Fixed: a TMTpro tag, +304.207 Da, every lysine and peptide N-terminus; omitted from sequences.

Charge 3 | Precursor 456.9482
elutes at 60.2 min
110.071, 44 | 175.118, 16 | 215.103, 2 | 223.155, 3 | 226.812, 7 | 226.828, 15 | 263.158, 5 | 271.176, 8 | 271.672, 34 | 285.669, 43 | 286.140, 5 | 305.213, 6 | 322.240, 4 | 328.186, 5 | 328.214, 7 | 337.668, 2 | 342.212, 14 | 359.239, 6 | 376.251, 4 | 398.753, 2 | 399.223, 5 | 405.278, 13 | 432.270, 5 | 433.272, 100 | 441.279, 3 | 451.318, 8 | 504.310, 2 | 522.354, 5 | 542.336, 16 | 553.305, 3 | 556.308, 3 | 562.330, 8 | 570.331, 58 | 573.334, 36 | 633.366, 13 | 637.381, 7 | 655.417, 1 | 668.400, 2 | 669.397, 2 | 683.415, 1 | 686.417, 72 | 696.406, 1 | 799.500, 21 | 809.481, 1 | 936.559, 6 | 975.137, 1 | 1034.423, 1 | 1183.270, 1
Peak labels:
- y(1) +R, 175.118
- y(3) +AL, 359.239
- y(5) +DV, 573.334
- y(6) +L, 686.417
- y(7) +I, 799.500
- y(8) +H, 936.559
- b(1) +Q, 433.272
- b(2) +H, 570.331
- b(2)++, 285.669
- b(3) +I, 683.415
- b(3)++, 342.212
- b(4)++ +L, 398.753
- y(2)-NH3, 271.176
- y(4)-NH3, 441.279
- y(5)-NH3, 556.308
- y(6)-NH3, 669.397
- b(2)-NH3, 553.305
- a(1), 405.278
- a(2), 542.336
- a(3), 655.417
- internal DV, 215.103
- internal DVA, 286.140
- internal LDV, 328.186
- internal LDVA, 399.223
- imm(H), 110.071
- whole tag, 305.213
Suggested sequence: QHILDVALR
Certainty: confident, 99%
Precursor error: +1.3 ppm
Share of listed intensity explained: 78%
Measured neutral mass: 1367.823 Da
Order not fixed by the main ion series: D5-V6, A7-L8

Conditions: Proteins were digested with trypsin. Acquisition was done on Orbitrap Fusion Lumos.